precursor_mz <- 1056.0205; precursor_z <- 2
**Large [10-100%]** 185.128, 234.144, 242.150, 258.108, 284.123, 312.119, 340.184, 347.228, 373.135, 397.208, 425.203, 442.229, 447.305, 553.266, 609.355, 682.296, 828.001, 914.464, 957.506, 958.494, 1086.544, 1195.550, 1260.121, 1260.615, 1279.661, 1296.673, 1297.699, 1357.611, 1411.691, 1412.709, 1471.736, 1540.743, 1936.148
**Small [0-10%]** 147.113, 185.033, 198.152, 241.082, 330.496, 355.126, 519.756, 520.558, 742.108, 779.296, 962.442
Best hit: QEALQEDPLESFNYVLSK selected as M+1 - 90%
Mods: none; Share of listed intensity explained: 59%; Taxon: Homo sapiens
Annotated peaks: y11 1296.673 | b4-NH3 425.203 | y3 347.228 | internal-QED 373.135 | y8 957.506 | y2 234.144 | y9 1086.544 | b2 258.108 | y13 1540.743 | b5-NH3 553.266 | y12 1411.691 | internal-LQ 242.150 | b3-NH3 312.119 | b6-NH3 682.296 | y11-NH3 1279.661 | internal-PLE 340.184 | b4 442.229 | y5 609.355 | internal-AL 185.128 | internal-QED-H2O 355.126 | b2-NH3 241.082 | y1 147.113

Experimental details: The material is from Homo sapiens. Conditions of this sample: run type: fraction series; strain: MHCC97H; material: cells; health: hepatocellular carcinoma; method: Q Exactive, data-dependent LC-MS/MS; fraction: fraction 6. The experiment used HCD for fragmentation.